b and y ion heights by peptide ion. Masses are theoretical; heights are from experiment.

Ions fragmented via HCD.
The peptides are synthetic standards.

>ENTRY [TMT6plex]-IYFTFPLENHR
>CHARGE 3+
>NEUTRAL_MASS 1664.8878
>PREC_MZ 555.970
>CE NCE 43
| mass/charge | INTENSITY | assignment |
| :-: | :-: | :-: |
| 175.119 | 40 | y1 |
| 312.178 | 11 | y2 |
| 334.677 | 2 | y5^2 |
| 343.254 | 79 | b1 |
| 383.204 | 9 | y6^2 |
| 426.221 | 25 | y3 |
| 506.318 | 100 | b2 |
| 555.263 | 35 | y4 |
| 653.386 | 55 | b3 |
| 668.347 | 36 | y5 |
| 754.434 | 26 | b4 |
| 765.400 | 53 | y6 |
| 901.502 | 2 | b5 |
| 912.469 | 2 | y7 |

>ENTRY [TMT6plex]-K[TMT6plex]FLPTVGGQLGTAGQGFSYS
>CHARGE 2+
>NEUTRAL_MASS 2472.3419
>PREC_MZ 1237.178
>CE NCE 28
| mass/charge | INTENSITY | assignment |
| :-: | :-: | :-: |
| 269.113 | 5 | y2 |
| 356.145 | 3 | y3 |
| 503.214 | 5 | y4 |
| 560.235 | 4 | y5 |
| 587.428 | 22 | b1 |
| 688.294 | 14 | y6 |
| 734.497 | 23 | b2 |
| 745.315 | 32 | y7 |
| 750.471 | 21 | b10^2 |
| 778.982 | 13 | b11^2 |
| 816.352 | 17 | y8 |
| 829.506 | 32 | b12^2 |
| 847.581 | 100 | b3 |
| 865.024 | 35 | b13^2 |
| 893.535 | 21 | b14^2 |
| 917.400 | 8 | y9 |
| 957.564 | 64 | b15^2 |
| 974.421 | 23 | y10 |
| 986.075 | 46 | b16^2 |
| 1059.609 | 41 | b17^2 |
| 1087.505 | 12 | y11 |
| 1103.125 | 33 | b18^2 |
| 1144.749 | 48 | b6 |
| 1184.657 | 16 | b19^2 |
| 1201.771 | 12 | b7 |
| 1258.792 | 10 | b8 |
| 1272.585 | 4 | y13 |
| 1329.607 | 10 | y14 |
| 1386.851 | 24 | b9 |
| 1499.935 | 25 | b10 |
| 1556.956 | 6 | b11 |
| 1626.776 | 5 | y17 |
| 1658.004 | 7 | b12 |
| 1729.041 | 8 | b13 |

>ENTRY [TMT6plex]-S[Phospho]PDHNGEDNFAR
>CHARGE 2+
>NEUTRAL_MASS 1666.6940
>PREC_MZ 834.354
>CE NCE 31
| mass/charge | INTENSITY | assignment |
| :-: | :-: | :-: |
| 175.119 | 96 | y1 |
| 393.224 | 8 | y3 |
| 397.169 | 65 | b1 |
| 507.267 | 100 | y4 |
| 581.224 | 8 | b8^2 |
| 609.248 | 30 | b3 |
| 622.294 | 19 | y5 |
| 636.274 | 10 | y11^2 |
| 638.246 | 9 | b9^2 |
| 808.358 | 22 | y7 |
| 922.401 | 13 | y8 |
| 1059.460 | 100 | y9 |
| 1271.540 | 64 | y11 |

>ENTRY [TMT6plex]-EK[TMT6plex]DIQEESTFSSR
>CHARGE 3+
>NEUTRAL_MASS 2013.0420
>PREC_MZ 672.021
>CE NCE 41
| mass/charge | INTENSITY | assignment |
| :-: | :-: | :-: |
| 175.119 | 20 | y1 |
| 262.151 | 4 | y2 |
| 349.183 | 5 | y3 |
| 358.739 | 4 | b2^2 |
| 359.213 | 9 | b1 |
| 416.252 | 100 | b3^2 |
| 472.794 | 15 | b4^2 |
| 496.251 | 6 | y4 |
| 536.824 | 20 | b5^2 |
| 597.299 | 5 | y5 |
| 601.345 | 22 | b6^2 |
| 665.866 | 23 | b7^2 |
| 684.331 | 18 | y6 |
| 709.382 | 15 | b8^2 |
| 759.906 | 7 | b9^2 |
| 813.374 | 12 | y7 |
| 828.426 | 7 | y12^2 |
| 831.498 | 5 | b3 |
| 920.472 | 8 | b12^2 |
| 942.416 | 11 | y8 |
| 1070.475 | 9 | y9 |
| 1183.559 | 19 | y10 |
| 1298.586 | 4 | y11 |

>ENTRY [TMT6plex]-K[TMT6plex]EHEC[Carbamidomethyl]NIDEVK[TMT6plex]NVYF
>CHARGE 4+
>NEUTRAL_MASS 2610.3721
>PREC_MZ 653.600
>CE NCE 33
| mass/charge | INTENSITY | assignment |
| :-: | :-: | :-: |
| 166.086 | 19 | y1 |
| 294.218 | 2 | b1^2 |
| 328.196 | 1 | b4^3 |
| 329.150 | 32 | y2 |
| 358.739 | 5 | b2^2 |
| 381.539 | 7 | b5^3 |
| 419.553 | 30 | b6^3 |
| 427.268 | 12 | b3^2 |
| 457.248 | 13 | b7^3 |
| 491.790 | 15 | b4^2 |
| 495.590 | 40 | b8^3 |
| 538.605 | 16 | b9^3 |
| 571.805 | 30 | b5^2 |
| 628.827 | 56 | b6^2 |
| 685.369 | 22 | b7^2 |
| 690.713 | 46 | b11^3 |
| 728.728 | 100 | b12^3 |
| 742.882 | 33 | b8^2 |
| 761.751 | 39 | b13^3 |
| 807.403 | 31 | b9^2 |
| 816.105 | 5 | b14^3 |
| 856.938 | 5 | b10^2 |
| 899.519 | 5 | y5 |

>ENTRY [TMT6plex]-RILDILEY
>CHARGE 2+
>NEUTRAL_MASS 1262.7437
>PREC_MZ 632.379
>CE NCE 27
| mass/charge | INTENSITY | assignment |
| :-: | :-: | :-: |
| 182.081 | 7 | y1 |
| 311.124 | 4 | y2 |
| 364.237 | 30 | b4^2 |
| 420.779 | 8 | b5^2 |
| 424.208 | 1 | y3 |
| 477.321 | 23 | b6^2 |
| 537.292 | 1 | y4 |
| 541.842 | 100 | b7^2 |
| 612.439 | 2 | b3 |
| 727.466 | 9 | b4 |
| 840.550 | 7 | b5 |
| 953.635 | 15 | b6 |
| 1082.677 | 10 | b7 |

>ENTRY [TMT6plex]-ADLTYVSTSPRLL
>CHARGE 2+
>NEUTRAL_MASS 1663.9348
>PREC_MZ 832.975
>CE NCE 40
| mass/charge | INTENSITY | assignment |
| :-: | :-: | :-: |
| 132.102 | 3 | y1 |
| 301.207 | 25 | b1 |
| 416.234 | 100 | b2 |
| 498.340 | 18 | y4 |
| 529.318 | 28 | b3 |
| 585.372 | 15 | y5 |
| 630.366 | 47 | b4 |
| 710.885 | 10 | b11^2 |
| 773.452 | 12 | y7 |
| 793.429 | 53 | b5 |
| 872.520 | 7 | y8 |
| 892.498 | 27 | b6 |
| 979.530 | 14 | b7 |
| 1035.583 | 13 | y9 |
| 1136.631 | 19 | y10 |
| 1249.715 | 23 | y11 |
| 1364.742 | 11 | y12 |

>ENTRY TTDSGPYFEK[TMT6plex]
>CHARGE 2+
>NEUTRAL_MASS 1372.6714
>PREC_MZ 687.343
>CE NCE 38
| mass/charge | INTENSITY | assignment |
| :-: | :-: | :-: |
| 203.103 | 15 | b2 |
| 318.130 | 8 | b3 |
| 376.276 | 64 | y1 |
| 405.162 | 3 | b4 |
| 456.755 | 13 | y5^2 |
| 462.183 | 2 | b5 |
| 505.318 | 78 | y2 |
| 652.387 | 100 | y3 |
| 815.450 | 37 | y4 |
| 912.503 | 46 | y5 |
| 969.524 | 23 | y6 |
| 1056.556 | 11 | y7 |
| 1171.583 | 9 | y8 |

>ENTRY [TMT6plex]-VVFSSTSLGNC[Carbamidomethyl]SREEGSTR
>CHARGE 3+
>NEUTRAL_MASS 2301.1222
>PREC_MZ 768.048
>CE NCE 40
| mass/charge | INTENSITY | assignment |
| :-: | :-: | :-: |
| 175.119 | 100 | y1 |
| 276.167 | 8 | y2 |
| 329.239 | 80 | b1 |
| 363.199 | 4 | y3 |
| 417.707 | 3 | y7^2 |
| 420.220 | 52 | y4 |
| 428.307 | 60 | b2 |
| 461.223 | 3 | y8^2 |
| 541.238 | 4 | y9^2 |
| 549.263 | 27 | y5 |
| 575.375 | 38 | b3 |
| 598.260 | 4 | y10^2 |
| 626.770 | 4 | y11^2 |
| 662.407 | 34 | b4 |
| 678.305 | 22 | y6 |
| 683.312 | 4 | y12^2 |
| 726.828 | 5 | y13^2 |
| 749.440 | 25 | b5 |
| 777.352 | 4 | y14^2 |
| 820.868 | 8 | y15^2 |
| 850.487 | 15 | b6 |
| 864.384 | 13 | y16^2 |
| 877.441 | 3 | b14^2 |
| 937.519 | 24 | b7 |
| 937.919 | 23 | y17^2 |
| 941.962 | 8 | b15^2 |
| 987.453 | 46 | y18^2 |
| 1107.625 | 4 | b9 |
| 1221.668 | 4 | b10 |

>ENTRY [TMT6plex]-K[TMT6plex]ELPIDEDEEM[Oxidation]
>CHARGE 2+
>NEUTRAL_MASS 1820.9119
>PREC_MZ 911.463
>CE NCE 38
| mass/charge | INTENSITY | assignment |
| :-: | :-: | :-: |
| 166.053 | 33 | y1 |
| 295.096 | 5 | y2 |
| 520.349 | 22 | b5^2 |
| 577.863 | 100 | b6^2 |
| 587.428 | 24 | b1 |
| 642.384 | 17 | b7^2 |
| 699.898 | 86 | b8^2 |
| 716.471 | 48 | b2 |
| 764.419 | 25 | b9^2 |
| 828.940 | 9 | b10^2 |
| 829.555 | 30 | b3 |
| 926.608 | 4 | b4 |
| 1039.692 | 5 | b5 |
| 1154.719 | 12 | b6 |
| 1283.761 | 3 | b7 |
| 1398.788 | 6 | b8 |
| 1527.831 | 1 | b9 |

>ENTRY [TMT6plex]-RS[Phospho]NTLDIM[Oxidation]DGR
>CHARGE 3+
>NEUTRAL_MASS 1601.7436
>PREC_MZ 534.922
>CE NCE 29
| mass/charge | INTENSITY | assignment |
| :-: | :-: | :-: |
| 175.119 | 7 | y1 |
| 193.639 | 3 | b1^2 |
| 232.140 | 100 | y2 |
| 277.138 | 20 | b2^2 |
| 334.160 | 8 | b3^2 |
| 347.167 | 5 | y3 |
| 384.684 | 15 | b4^2 |
| 386.271 | 2 | b1 |
| 441.226 | 10 | b5^2 |
| 494.203 | 6 | y4 |
| 498.739 | 69 | b6^2 |
| 555.281 | 11 | b7^2 |
| 607.287 | 19 | y5 |
| 686.312 | 37 | b9^2 |
| 722.314 | 20 | y6 |
| 835.398 | 11 | y7 |
| 936.445 | 3 | y8 |
| 1050.488 | 4 | y9 |

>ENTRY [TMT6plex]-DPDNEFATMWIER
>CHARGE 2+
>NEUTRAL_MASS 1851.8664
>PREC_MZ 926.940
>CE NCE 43
| mass/charge | INTENSITY | assignment |
| :-: | :-: | :-: |
| 175.119 | 58 | y1 |
| 304.162 | 8 | y2 |
| 345.197 | 100 | b1 |
| 417.246 | 7 | y3 |
| 442.250 | 3 | b2 |
| 557.277 | 27 | b3 |
| 671.320 | 11 | b4 |
| 734.365 | 5 | y5 |
| 800.362 | 34 | b5 |
| 835.413 | 3 | y6 |
| 906.450 | 6 | y7 |
| 947.431 | 10 | b6 |
| 1018.468 | 6 | b7 |
| 1053.519 | 7 | y8 |
| 1119.516 | 6 | b8 |
| 1182.561 | 2 | y9 |
| 1250.556 | 2 | b9 |
| 1296.604 | 9 | y10 |
| 1411.631 | 1 | y11 |
| 1508.684 | 13 | y12 |

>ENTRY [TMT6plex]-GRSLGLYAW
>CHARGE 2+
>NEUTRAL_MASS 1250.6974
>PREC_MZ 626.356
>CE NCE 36
| mass/charge | INTENSITY | assignment |
| :-: | :-: | :-: |
| 205.097 | 63 | y1 |
| 276.134 | 34 | y2 |
| 287.192 | 1 | b1 |
| 322.208 | 2 | b4^2 |
| 350.719 | 16 | b5^2 |
| 407.261 | 39 | b6^2 |
| 439.198 | 1 | y3 |
| 443.293 | 5 | b2 |
| 488.793 | 100 | b7^2 |
| 524.311 | 48 | b8^2 |
| 530.325 | 2 | b3 |
| 643.409 | 3 | b4 |
| 700.430 | 16 | b5 |
| 813.514 | 40 | b6 |
| 965.520 | 1 | y8 |
| 976.578 | 28 | b7 |
| 1047.615 | 15 | b8 |

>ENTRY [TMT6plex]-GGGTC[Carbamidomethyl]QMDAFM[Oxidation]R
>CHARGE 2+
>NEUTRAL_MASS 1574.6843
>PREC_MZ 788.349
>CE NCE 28
| mass/charge | INTENSITY | assignment |
| :-: | :-: | :-: |
| 175.119 | 58 | y1 |
| 287.192 | 18 | b1 |
| 322.154 | 3 | y2 |
| 344.213 | 8 | b2 |
| 401.235 | 8 | b3 |
| 469.223 | 3 | y3 |
| 502.282 | 13 | b4 |
| 540.260 | 100 | y4 |
| 655.287 | 5 | y5 |
| 662.313 | 13 | b5 |
| 786.327 | 3 | y6 |
| 790.372 | 26 | b6 |
| 921.412 | 10 | b7 |
| 1036.439 | 100 | b8 |
| 1074.417 | 3 | y8 |
| 1107.476 | 17 | b9 |
| 1254.544 | 9 | b10 |
| 1401.580 | 4 | b11 |